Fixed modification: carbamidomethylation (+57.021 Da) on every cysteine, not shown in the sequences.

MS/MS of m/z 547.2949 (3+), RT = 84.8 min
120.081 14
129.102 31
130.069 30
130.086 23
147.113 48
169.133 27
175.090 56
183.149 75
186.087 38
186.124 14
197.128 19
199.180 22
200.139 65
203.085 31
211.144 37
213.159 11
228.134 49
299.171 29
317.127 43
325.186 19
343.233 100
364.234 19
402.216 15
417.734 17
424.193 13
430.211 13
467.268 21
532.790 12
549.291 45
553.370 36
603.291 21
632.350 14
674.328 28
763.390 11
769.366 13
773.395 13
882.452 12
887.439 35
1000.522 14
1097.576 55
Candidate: MANIIPLNVAHMTSK
Posterior probability: 99%
PTMs: none | Error: +2.6 ppm | Bond coverage: 10 of 14 | Measured neutral mass: 1638.863 Da | Order not shown by the fragments: M1-A2, H11-S14
Fragment annotation: 129.102 y1-H2O | 130.086 y1-NH3 | 147.113 y1 | 175.090 a2 | 203.085 b2 | 299.171 internal-ANI | 317.127 b3 | 325.186 internal-PLN | 402.216 a4 | 430.211 b4 | 549.291 y10²⁺ | 603.291 y5 | 632.350 internal-PLNVAH | 674.328 y6 | 773.395 y7 | 887.439 y8 | 1000.522 y9 | 1097.576 y10

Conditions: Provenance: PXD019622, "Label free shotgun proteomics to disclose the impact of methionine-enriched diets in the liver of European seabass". The biological material was derived from Dicentrarchus labrax. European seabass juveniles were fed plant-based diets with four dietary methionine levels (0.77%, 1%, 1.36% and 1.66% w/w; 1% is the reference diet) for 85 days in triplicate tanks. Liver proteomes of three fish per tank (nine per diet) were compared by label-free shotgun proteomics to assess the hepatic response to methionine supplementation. Recorded for this sample: material: liver; time: 85 days of feeding. Protein cleavage by trypsin. MS used: Q Exactive.